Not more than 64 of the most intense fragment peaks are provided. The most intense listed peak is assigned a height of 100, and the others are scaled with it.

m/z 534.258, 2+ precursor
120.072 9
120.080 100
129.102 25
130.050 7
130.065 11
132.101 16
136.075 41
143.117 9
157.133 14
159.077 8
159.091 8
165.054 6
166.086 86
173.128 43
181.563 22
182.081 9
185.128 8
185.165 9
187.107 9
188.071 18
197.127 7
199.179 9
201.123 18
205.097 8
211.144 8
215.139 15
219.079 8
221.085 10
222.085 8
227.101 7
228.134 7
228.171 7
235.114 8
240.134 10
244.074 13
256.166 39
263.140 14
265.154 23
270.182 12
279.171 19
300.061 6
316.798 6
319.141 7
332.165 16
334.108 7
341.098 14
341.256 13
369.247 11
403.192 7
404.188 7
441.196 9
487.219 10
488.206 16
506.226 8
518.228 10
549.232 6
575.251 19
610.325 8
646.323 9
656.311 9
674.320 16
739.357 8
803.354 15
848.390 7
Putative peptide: ALM(+15.99)ADGVEVF
P(correct): 99%
Modified residues: oxidation on M3
Molecular formula: C47H74N10O16S
Theoretical neutral mass: 1066.5005 Da
Bond coverage: 7 of 9
Peak identities: 166.086 (y1), 265.154 (y2), 185.128 (b2), 332.165 (b3), 518.228 (b5), 575.251 (b6), 674.320 (b7), 803.354 (b8), 656.311 (b7-H2O), 157.133 (a2), 646.323 (a7), 334.108 (int. M(+15.99)AD), 120.080 (F immonium)

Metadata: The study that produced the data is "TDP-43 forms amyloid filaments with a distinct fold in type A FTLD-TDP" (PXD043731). Source organism: Homo sapiens. The sample was digested using chymotrypsin. MS2 spectra: HCD, acquired on Orbitrap Eclipse.